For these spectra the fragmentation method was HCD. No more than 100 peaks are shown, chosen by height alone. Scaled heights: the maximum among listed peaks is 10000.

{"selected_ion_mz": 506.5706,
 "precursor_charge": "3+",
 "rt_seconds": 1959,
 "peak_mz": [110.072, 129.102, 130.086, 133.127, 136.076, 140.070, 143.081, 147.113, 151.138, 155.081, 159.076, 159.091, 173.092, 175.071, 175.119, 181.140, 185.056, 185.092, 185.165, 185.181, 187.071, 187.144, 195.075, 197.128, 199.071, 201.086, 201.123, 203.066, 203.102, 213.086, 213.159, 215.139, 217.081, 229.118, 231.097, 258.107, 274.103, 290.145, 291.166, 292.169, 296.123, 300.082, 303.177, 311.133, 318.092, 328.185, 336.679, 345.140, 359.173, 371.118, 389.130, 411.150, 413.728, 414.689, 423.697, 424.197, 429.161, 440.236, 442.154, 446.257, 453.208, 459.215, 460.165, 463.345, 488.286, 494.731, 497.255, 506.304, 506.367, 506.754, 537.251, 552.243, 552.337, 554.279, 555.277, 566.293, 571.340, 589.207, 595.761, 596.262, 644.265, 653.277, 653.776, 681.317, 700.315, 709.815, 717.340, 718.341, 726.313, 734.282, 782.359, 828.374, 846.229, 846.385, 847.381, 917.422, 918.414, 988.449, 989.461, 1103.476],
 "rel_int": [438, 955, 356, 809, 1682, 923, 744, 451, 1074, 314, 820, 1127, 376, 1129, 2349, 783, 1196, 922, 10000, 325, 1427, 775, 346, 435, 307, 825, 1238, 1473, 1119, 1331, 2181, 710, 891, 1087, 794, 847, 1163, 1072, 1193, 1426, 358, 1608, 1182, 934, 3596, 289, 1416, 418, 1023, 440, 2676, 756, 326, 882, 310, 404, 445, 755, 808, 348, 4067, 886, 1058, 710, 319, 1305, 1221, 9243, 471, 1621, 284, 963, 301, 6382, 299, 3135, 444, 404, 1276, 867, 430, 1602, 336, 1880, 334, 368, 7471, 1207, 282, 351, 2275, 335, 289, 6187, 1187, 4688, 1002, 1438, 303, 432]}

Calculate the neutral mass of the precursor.
In daltons, 1516.690, from (m/z − 1.00728) × 3.

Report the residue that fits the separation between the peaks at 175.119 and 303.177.
Between the peaks lies a gap of 128.058, matching glutamine (Q), for which the residue mass is 128.059.

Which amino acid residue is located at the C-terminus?
R, arginine.

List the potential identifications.
VLDSDAAEYGGHQR (confidence 0.99)

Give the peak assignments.
y1 175.12
y2 303.18
y3 440.24
y4 497.26
y5 554.28
y6 717.34
y6(2+) 359.17
y7 846.39
y7(2+) 423.70
y8 917.42
y8(2+) 459.22
y9 988.45
y9(2+) 494.73
y10 1103.48
y10(2+) 552.24
y11(2+) 595.76
y12(2+) 653.28
y13(2+) 709.82
b2 213.16
b3 328.19
y5-NH3 537.25
y6-NH3 700.32
y7-H2O 828.37
y7-H2O(2+) 414.69
y12-H2O(2+) 644.27
a2 185.17
int. AA 143.08
int. DA-CO 159.08
int. AE-CO 173.09
int. DS-CO 175.07
int. DS-H2O 185.06
int. DA 187.07
int. AE 201.09
int. LD-CO 201.12
int. DS 203.07
int. LD 229.12
int. DAA 258.11
int. SDA 274.10
int. DSD-H2O 300.08
int. DSD 318.09
int. SDAA 345.14
int. DSDA 389.13
imm(H) 110.07
imm(Y) 136.08
y11(2+) 13C 596.26
y12(2+) 13C 653.78
y6 13C 718.34
y7 13C 847.38
y9 13C 989.46

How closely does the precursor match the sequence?
m/z (calc) = 506.5708; error = -0.4 ppm.